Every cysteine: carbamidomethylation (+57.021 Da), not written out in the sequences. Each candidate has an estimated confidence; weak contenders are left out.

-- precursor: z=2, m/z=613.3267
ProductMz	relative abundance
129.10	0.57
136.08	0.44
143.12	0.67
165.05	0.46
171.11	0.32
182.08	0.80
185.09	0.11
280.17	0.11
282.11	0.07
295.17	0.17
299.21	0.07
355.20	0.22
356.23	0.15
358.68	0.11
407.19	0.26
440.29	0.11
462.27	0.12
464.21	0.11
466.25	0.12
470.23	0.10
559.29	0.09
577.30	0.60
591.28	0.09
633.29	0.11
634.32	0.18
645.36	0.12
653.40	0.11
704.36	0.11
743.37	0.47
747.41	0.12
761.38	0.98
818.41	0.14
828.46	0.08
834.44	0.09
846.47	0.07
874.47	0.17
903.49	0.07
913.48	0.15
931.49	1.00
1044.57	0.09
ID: GIKYDPSIGIY
P(correct): 99%
Explained intensity: 70%; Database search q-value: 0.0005; Protein match: Large ribosomal subunit protein uL5B (rpl-11.2, Q19162); Protein's organism: Caenorhabditis elegans; Order not fixed by the main ion series: G1-I2, P6-S7
Fragment annotation:
immonium Y: 136.08
a2: 143.12
b2: 171.11
y1: 182.08
int(PS): 185.09
y2: 295.17
b3: 299.21
int(PSIG): 355.20
int(KYD): 407.19
b4: 462.27
b9++: 466.25
b5-H2O: 559.29
b5: 577.30
b7-H2O: 743.37
b7: 761.38
a8: 846.47
b8: 874.47
a9: 903.49
b9-H2O: 913.48
b9: 931.49
b10: 1044.57

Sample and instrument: Sampled organism(s): Caenorhabditis elegans. Experimental condition: strain: syp-4::ha(ie29); gfp::cosa-1(meIs8); genotype: HA-tagged SYP-4, GFP-tagged COSA-1; material: meiotic nuclei from germline; time: young adult (48 hours after L1); medium: peptone-enriched nematode growth medium with E. coli OP50; treatment: bait: anti-HA antibody (SYP-4::HA); extract: anti-HA immunoprecipitation, in-gel digestion. Digested with chymotrypsin.